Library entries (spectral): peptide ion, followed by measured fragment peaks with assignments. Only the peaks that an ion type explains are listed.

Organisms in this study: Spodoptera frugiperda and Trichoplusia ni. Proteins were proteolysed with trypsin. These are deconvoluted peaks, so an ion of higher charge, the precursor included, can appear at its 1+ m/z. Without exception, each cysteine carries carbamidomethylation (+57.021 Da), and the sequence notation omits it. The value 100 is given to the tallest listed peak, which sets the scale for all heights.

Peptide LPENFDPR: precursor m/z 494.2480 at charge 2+
mz[120.081]=8 = imm F
mz[158.093]=4 = y1-NH3+
mz[175.119]=24 = y1+
mz[183.149]=5 = a2+
mz[211.144]=3 = b2+
mz[254.162]=3 = y2-H2O+
mz[255.146]=10 = y2-NH3+
mz[272.172]=100 = y2+
mz[341.146]=6 = int. PEN
mz[377.145]=2 = int. NFD
mz[603.241]=12 = int. PENFD
mz[648.309]=3 = y5+
mz[716.323]=2 = b6+
mz[777.351]=4 = y6+
Estimated probability: 90%

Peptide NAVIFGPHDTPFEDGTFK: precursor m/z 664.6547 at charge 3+
mz[110.072]=32 = imm H
mz[120.081]=62 = imm F
mz[129.102]=51 = y1-H2O+
mz[130.086]=28 = y1-NH3+
mz[147.113]=55 = y1+
mz[158.092]=100 = a2+
mz[186.087]=71 = b2+
mz[268.128]=15 = b3-NH3+
mz[285.156]=60 = b3+
mz[294.181]=36 = y2+
mz[407.167]=12 = int. GPHD
mz[452.250]=29 = y4+
mz[567.277]=17 = y5+
mz[647.284]=14 = y11++
mz[724.331]=32 = y13++
mz[940.440]=38 = y8+
mz[1041.486]=21 = y9+
mz[1156.515]=24 = y10+
mz[1293.580]=10 = y11+
mz[1390.628]=27 = y12+
mz[1594.715]=37 = y14+
mz[1707.800]=22 = y15+
mz[1806.866]=13 = y16+
Estimated probability: 99%

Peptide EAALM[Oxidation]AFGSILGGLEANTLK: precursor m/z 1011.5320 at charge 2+
mz[120.081]=25 = imm F
mz[129.103]=16 = y1-H2O+
mz[130.086]=9 = y1-NH3+
mz[147.113]=24 = y1+
mz[183.077]=6 = b2-H2O+
mz[191.085]=8 = int. M[Oxidation]A-CO
mz[201.087]=27 = b2+
mz[219.081]=20 = int. M[Oxidation]A
mz[228.135]=8 = int. LGG
mz[254.112]=8 = b3-H2O+
mz[260.198]=6 = y2+
mz[261.127]=20 = int. LM[Oxidation]
mz[272.124]=61 = b3+
mz[329.183]=5 = int. NTL
mz[332.164]=30 = int. ALM[Oxidation]
mz[357.214]=5 = a4+
mz[361.245]=10 = y3+
mz[366.148]=8 = int. M[Oxidation]AF
mz[367.198]=43 = b4-H2O+
mz[385.208]=7 = b4+
mz[468.246]=7 = b5-CH4SO+
mz[475.288]=29 = y4+
mz[514.232]=53 = b5-H2O+
mz[532.245]=6 = b5+
mz[539.286]=21 = b6-CH4SO+
mz[546.326]=46 = y5+
mz[585.270]=9 = b6-H2O+
mz[603.287]=9 = b6+
mz[658.347]=7 = y6-NH3+
mz[675.368]=27 = y6+
mz[845.470]=20 = y8+
mz[902.493]=100 = y9+
mz[1015.579]=70 = y10+
mz[1128.661]=9 = y11+
mz[1272.727]=47 = y13+
mz[1402.755]=6 = y14-NH3+
mz[1419.786]=39 = y14+
mz[1490.820]=33 = y15+
Estimated probability: 99%

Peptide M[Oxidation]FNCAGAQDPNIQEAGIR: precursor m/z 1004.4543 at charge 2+
mz[120.081]=2 = imm F
mz[133.043]=2 = imm C(cam)
mz[175.119]=13 = y1+
mz[212.103]=3 = int. PN
mz[231.113]=6 = b2-CH4SO+
mz[232.075]=2 = int. CA
mz[262.119]=2 = int. FN
mz[267.116]=17 = a2+
mz[275.080]=8 = int. NC
mz[288.203]=2 = y2+
mz[289.096]=4 = int. CAG
mz[295.111]=30 = b2+
mz[325.187]=2 = int. PNI
mz[345.157]=6 = b3-CH4SO+
mz[345.224]=11 = y3+
mz[346.118]=4 = int. NCA
mz[360.134]=2 = int. CAGA
mz[391.144]=2 = b3-H2O+
mz[392.126]=3 = b3-NH3+
mz[403.138]=2 = int. NCAG
mz[409.154]=16 = b3+
mz[416.262]=18 = y4+
mz[505.187]=4 = b4-CH4SO+
mz[545.304]=9 = y5+
mz[569.184]=7 = b4+
mz[576.224]=2 = b5-CH4SO+
mz[640.221]=2 = b5+
mz[656.338]=2 = y12++
mz[673.362]=15 = y6+
mz[704.280]=2 = b7-CH4SO+
mz[786.445]=4 = y7+
mz[900.491]=2 = y8+
mz[980.519]=5 = y9-NH3+
mz[997.542]=100 = y9+
mz[1112.569]=14 = y10+
mz[1223.604]=6 = y11-NH3+
mz[1240.629]=10 = y11+
mz[1311.665]=7 = y12+
mz[1351.662]=2 = y13-NH3+
mz[1368.686]=21 = y13+
mz[1439.723]=10 = y14+
mz[1599.752]=5 = y15+
mz[1713.798]=2 = y16+
Estimated probability: 99%